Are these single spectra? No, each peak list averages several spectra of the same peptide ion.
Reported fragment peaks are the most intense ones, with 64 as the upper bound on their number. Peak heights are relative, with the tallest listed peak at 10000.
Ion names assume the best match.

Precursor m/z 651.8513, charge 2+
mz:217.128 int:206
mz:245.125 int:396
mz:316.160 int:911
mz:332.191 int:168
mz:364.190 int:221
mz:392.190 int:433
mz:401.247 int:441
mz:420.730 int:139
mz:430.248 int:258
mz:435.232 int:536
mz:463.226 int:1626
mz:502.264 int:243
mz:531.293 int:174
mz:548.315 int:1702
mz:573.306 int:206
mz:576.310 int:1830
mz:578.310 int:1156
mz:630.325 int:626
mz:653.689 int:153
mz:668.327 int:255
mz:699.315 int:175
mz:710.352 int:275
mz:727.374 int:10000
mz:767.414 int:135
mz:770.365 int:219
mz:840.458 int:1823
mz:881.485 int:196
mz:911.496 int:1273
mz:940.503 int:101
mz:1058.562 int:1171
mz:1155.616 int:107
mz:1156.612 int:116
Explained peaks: 502.264 y(6); 573.306 y(7) +A; 630.325 y(8) +G; 727.374 y(9) +P; 364.190 y(9) 2+; 840.458 y(10) +L; 420.730 y(10) 2+; 911.496 y(11) +A; 1058.562 y(12) +F; 1155.616 y(13) +P; 578.310 y(13) 2+; 245.125 b(2) +FP; 392.190 b(3) +F; 463.226 b(4) +A; 576.310 b(5) +L; 710.352 y(9)-NH3; 217.128 a(2); 435.232 a(4); 548.315 a(5); 316.160 internal PFA; 332.191 internal FAL; 1156.612 y(13) isotope
Peptide call: FPFALPGAGAGAAR [99%]
Chemical formula: C61H91N17O15 | Explained intensity: 92%

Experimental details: The sample comes from Zea mays. Fragmentation was done with CID.